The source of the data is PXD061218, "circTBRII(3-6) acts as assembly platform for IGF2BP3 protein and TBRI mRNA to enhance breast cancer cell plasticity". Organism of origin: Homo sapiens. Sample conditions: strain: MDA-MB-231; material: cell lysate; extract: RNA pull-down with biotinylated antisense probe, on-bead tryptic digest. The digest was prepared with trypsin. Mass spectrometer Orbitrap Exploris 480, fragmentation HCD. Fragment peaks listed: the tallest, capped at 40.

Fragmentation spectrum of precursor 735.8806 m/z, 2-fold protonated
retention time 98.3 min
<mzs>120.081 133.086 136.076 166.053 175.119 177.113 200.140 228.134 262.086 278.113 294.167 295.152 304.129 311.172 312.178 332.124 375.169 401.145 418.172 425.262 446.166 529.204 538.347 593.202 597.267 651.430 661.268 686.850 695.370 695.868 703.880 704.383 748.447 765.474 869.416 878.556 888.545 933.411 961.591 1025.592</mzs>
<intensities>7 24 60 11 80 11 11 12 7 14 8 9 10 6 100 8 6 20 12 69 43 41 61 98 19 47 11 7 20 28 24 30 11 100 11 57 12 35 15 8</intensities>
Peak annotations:
175.119: y1 +R
312.178: y2 +H
425.262: y3 +I
538.347: y4 +L
651.430: y5 +L
765.474: y6 +N
878.556: y7 +L
1025.592: y8 +M(+15.99)
332.124: b3 +(-17.03)-QGY
446.166: b4 +N
593.202: b5 +M(+15.99)
933.411: b8 +LNL
294.167: y2-H2O
295.152: y2-NH3
748.447: y6-NH3
961.591: y8-CH4SO
529.204: b5-CH4SO
869.416: b8-CH4SO
304.129: a3
418.172: a4
703.880: prec-CH4SO++
200.140: int(LN-CO)
228.134: int(LN)
262.086: int(NM(+15.99))
278.113: int(YN)
375.169: int(NM(+15.99)L)
136.076: imm. Y
704.383: prec-CH4SO++ 13C
ID: (-17.03)-QGYNM(+15.99)LNLLIHR, very strong, 99%
Modified residues: cyclisation to pyroglutamate on the N-terminus and oxidation on M5
Molecular formula: C65H103N19O18S
Mass error: +1.2 ppm
Share of listed intensity explained: 85%
Cleavages seen: 9 of 11
Protein match: Pre-mRNA-processing-splicing factor 8 (PRPF8, Q6P2Q9)
Location: 499-510
Organism: Homo sapiens
Measured neutral mass: 1469.747 Da
Order not fixed by the main ion series: Q1-Y3